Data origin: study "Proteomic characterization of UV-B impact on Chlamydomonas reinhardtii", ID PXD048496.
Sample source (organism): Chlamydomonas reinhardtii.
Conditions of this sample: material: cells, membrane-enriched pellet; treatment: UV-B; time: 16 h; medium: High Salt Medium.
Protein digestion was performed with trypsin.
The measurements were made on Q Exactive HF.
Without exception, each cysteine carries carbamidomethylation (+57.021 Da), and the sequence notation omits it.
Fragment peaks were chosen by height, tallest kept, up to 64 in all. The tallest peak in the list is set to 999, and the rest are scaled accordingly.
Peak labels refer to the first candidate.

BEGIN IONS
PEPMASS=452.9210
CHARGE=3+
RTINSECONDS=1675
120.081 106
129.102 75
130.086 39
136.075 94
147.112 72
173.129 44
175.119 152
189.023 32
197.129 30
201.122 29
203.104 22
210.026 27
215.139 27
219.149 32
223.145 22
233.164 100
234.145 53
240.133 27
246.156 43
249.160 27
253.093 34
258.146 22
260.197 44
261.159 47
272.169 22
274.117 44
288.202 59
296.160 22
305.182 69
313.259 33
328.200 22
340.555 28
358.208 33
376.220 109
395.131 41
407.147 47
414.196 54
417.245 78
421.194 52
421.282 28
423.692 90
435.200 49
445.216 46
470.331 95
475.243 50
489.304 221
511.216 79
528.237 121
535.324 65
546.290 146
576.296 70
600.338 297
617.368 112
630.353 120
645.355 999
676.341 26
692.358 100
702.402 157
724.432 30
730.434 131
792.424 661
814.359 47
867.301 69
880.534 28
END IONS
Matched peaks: 147.11 = y1 | 234.15 = y2 | 305.18 = y3 | 376.22 = y4 | 489.30 = y5 | 617.37 = y6 | 730.43 = y7 | 528.24 = b6 | 129.10 = y1-H2O | 130.09 = y1-NH3 | 358.21 = y4-H2O | 600.34 = y6-NH3 | 511.22 = b6-NH3 | 414.20 = int(PSTGA)
Ranked matches:
  NPSTGAVLQIAASK (confidence 0.99)
Precursor mass error: +0.2 ppm
Explained intensity: 25%
Backbone bonds with an ion: 8 of 13
Measured neutral mass: 1355.741 Da
Residues whose order the peaks leave open: N1-A6